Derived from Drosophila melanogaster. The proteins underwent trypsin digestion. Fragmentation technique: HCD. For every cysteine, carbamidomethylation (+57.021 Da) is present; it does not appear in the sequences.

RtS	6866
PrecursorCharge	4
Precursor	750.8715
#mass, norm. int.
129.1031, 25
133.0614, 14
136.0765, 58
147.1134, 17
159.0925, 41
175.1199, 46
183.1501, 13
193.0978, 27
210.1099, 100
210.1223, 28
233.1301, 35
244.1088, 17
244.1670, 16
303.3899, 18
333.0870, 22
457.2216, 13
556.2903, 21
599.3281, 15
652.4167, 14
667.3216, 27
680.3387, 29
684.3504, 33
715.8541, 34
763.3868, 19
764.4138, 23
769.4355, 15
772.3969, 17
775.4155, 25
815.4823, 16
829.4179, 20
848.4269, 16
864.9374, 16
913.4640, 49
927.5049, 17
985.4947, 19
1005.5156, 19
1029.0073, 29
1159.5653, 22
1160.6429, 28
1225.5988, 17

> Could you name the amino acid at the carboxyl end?
Arginine, R.

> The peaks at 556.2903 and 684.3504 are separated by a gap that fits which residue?
The match is glutamine (Q): gap 128.0601, residue mass 128.0586.

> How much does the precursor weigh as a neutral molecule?
The m/z less the proton mass (1.00728), all multiplied by 4, is 2999.457 Da.

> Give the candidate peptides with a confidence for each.
#1 WGVNVQPYSGSPANLAVYTGVCRPHDR (99%)

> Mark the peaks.
immonium Y = 136.0765 | immonium W = 159.0925 | y1 = 175.1199 | b2 = 244.1088 | b4 = 457.2216 | b5 = 556.2903 | b6-NH3 = 667.3216 | y11++ = 680.3387 | b6 = 684.3504 | y12++ = 715.8541 | b7-H2O = 763.3868 | y13++ = 772.3969 | y14++ = 829.4179 | y15++ = 864.9374 | y16++ = 913.4640 | y18++ = 985.4947 | y19++ = 1029.0073

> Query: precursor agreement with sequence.
m/z (calc) = 750.8688; error = +3.6 ppm.

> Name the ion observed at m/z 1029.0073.
Ion: y19++. m/z: 1029.0073. Corresponds to the last 19 residues (SGSPANLAVYTGVCRPHDR), charge 2+.

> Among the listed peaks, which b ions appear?
b2, b4, b5 and b6.

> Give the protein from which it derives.
Serine hydroxymethyltransferase (Shmt, Q9W457), residues 166 to 192.